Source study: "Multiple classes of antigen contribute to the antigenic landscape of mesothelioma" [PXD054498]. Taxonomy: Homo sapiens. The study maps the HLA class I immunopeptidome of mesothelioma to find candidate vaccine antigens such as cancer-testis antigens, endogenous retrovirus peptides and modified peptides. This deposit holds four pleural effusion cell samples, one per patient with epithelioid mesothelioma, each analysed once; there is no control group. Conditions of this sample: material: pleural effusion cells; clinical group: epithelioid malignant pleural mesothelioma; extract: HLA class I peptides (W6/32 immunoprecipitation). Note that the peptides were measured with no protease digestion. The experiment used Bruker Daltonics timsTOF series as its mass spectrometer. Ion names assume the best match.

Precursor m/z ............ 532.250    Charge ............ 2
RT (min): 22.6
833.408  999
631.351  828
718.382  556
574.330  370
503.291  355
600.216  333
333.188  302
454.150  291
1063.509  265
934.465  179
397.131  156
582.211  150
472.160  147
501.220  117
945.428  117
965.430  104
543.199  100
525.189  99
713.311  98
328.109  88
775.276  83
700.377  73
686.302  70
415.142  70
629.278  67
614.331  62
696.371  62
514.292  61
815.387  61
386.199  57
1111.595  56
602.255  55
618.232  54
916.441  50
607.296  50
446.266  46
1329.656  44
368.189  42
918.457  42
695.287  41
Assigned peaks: 333.188 -> y2; 503.291 -> y4; 574.330 -> y5; 631.351 -> y6; 718.382 -> y7; 833.408 -> y8; 618.232 -> b7; 700.377 -> y7-H2O; 916.441 -> y9-H2O; 328.109 -> b3-H2O; 415.142 -> b4-H2O; 472.160 -> b5-H2O; 543.199 -> b6-H2O; 600.216 -> b7-H2O; 713.311 -> b8-H2O; 1063.509 -> prec
Best candidate: ETDSGAGLKW, almost certain
Formula: C46H70N12O17
Theoretical neutral mass: 1062.4982 Da
Taxon: Homo sapiens
Neutral mass: 1062.485 Da